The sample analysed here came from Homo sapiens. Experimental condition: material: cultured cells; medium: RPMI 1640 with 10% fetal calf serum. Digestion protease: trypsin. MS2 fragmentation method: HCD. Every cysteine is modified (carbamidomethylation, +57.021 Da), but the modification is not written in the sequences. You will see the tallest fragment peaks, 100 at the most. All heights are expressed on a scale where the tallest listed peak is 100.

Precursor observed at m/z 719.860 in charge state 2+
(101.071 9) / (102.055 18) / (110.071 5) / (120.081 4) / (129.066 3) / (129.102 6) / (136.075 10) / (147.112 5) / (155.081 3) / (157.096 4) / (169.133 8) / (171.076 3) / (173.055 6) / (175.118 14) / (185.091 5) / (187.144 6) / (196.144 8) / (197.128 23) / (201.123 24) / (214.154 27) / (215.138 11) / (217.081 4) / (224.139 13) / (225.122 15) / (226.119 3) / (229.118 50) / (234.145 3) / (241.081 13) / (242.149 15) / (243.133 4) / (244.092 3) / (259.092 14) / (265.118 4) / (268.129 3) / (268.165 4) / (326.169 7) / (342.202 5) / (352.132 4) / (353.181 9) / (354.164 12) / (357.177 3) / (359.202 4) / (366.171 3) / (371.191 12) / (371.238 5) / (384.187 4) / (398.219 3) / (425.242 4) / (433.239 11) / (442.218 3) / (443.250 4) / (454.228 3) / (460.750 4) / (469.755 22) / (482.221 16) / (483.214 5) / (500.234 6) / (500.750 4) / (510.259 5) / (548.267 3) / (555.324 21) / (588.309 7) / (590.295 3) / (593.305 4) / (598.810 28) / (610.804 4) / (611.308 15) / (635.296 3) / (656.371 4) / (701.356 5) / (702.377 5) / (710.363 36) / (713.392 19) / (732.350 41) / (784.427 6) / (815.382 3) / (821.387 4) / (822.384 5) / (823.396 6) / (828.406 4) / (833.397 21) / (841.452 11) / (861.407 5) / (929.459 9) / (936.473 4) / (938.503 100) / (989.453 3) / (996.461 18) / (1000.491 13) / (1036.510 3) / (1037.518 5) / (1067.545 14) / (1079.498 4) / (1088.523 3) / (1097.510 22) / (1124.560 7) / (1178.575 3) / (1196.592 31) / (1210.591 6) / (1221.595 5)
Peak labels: 175.118 y1, 371.238 y3, 555.324 y5, 656.371 y6, 713.392 y7, 784.427 y8, 841.452 y9, 938.503 y10, 469.755 y10^2, 1067.545 y11, 1196.592 y12, 242.149 b2, 371.191 b3, 500.234 b4, 460.750 y10-H2O^2, 1178.575 y12-H2O, 224.139 b2-H2O, 225.122 b2-NH3, 353.181 b3-H2O, 354.164 b3-NH3, 482.221 b4-H2O, 101.071 a1, 214.154 a2, 710.363 p-H2O^2, 129.066 GA internal, 155.081 PG internal, 157.096 PS-CO internal, 169.133 PV-CO internal, 185.091 PS internal, 197.128 PV internal, 215.138 LE-CO internal, 226.119 PGA internal, 241.081 EE-H2O internal, 243.133 LE internal, 259.092 EE internal, 384.187 PGAGT internal, 102.055 imm E
Proposed sequence: QLEEPGAGTPSPVR picked at isotope +1
Assignment confidence: 0.90
Close rivals: -
Molecular formula: C61H100N18O22
Calculated monoisotopic mass: 1436.7260 Da
Cleavages seen: 10 of 13
Measured neutral mass: 1437.705 Da (M+1 peak)
Order not shown by the fragments: Q1-L2, P10-S11, P12-V13